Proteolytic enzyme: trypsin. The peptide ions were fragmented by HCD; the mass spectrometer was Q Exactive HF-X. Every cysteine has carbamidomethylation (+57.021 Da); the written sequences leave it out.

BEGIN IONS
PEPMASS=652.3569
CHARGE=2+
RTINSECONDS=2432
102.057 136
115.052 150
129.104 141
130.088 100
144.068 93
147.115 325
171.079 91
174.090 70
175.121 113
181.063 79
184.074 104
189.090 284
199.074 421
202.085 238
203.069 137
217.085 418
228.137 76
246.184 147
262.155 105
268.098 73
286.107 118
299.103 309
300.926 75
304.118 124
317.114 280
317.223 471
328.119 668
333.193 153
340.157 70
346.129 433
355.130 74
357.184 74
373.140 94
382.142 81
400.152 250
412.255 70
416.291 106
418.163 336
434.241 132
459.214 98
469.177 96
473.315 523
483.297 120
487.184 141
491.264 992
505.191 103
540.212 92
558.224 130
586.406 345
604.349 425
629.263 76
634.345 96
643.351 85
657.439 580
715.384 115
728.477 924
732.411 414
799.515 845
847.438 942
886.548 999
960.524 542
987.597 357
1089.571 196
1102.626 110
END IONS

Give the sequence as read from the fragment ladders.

The precursor m/z of 652.3569 at charge 2+ translates to a neutral mass of 1302.699 Da.

From a start of water plus a proton (19.018), the y ions read from the C-terminal end:
y1 147.115: +128.097 = K
y2 246.184: +99.069 = V
y3 317.223: +71.039 = A
y4 416.291: +99.068 = V
y5 473.315: +57.024 = G
y6 586.406: +113.091 = L/I
y7 657.439: +71.033 = A
y8 728.477: +71.038 = A
y9 799.515: +71.038 = A
y10 886.548: +87.033 = S
y11 987.597: +101.049 = T
y12 1102.626: +115.029 = D
Delta mass, final y ion to intact peptide (MH+): 201.08 = a gap, perhaps N + S

b ladder, read from the N-terminal end, beginning with a proton (1.007):
b(n) 115.052: +114.045 = tentatively N, or G + G
b(n) 202.085: +87.033 = S
b(n) 317.114: +115.029 = D
b(n) 418.163: +101.049 = T
b(n) 505.191: +87.028 = S

From these steps alone: <gap 114.045>SDTSAAALGVAVK. Mass does not tell L from I, so L stands for either.

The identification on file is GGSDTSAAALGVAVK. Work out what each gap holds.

114.045: GG, 114.043 by calculation
Calculated mass 1302.678 Da; observed 1302.699 Da.

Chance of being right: 99%
Assignments:
- b2, 115.05
- y1-H2O, 129.10
- y1-NH3, 130.09
- y1, 147.12
- int TS-H2O, 171.08
- a3, 174.09
- b3-H2O, 184.07
- int TS, 189.09
- b3, 202.09
- int SD, 203.07
- int GVA, 228.14
- y2, 246.18
- int SDT-H2O, 286.11
- b4-H2O, 299.10
- int SDT, 304.12
- b4, 317.11
- y3, 317.22
- b5-H2O, 400.15
- y4, 416.29
- b5, 418.16
- y5, 473.32
- b6-H2O, 487.18
- b6, 505.19
- b7-H2O, 558.22
- y6, 586.41
- b8-H2O, 629.26
- parent-H2O^2, 643.35
- y7, 657.44
- y8, 728.48
- y9, 799.52
- y10, 886.55
- y11, 987.60
- y12, 1102.63
Further peaks fit a co-eluting peptide: DTELDQLGTASR, 2+, precursor 653.33. Ions: y1 175.12, b2 217.09, y2 262.16, y3 333.19, b3 346.13, y4 434.24, b4 459.21, y5 491.26, y6 604.35, y7 732.41, y8 847.44, y9 960.52, y10 1089.57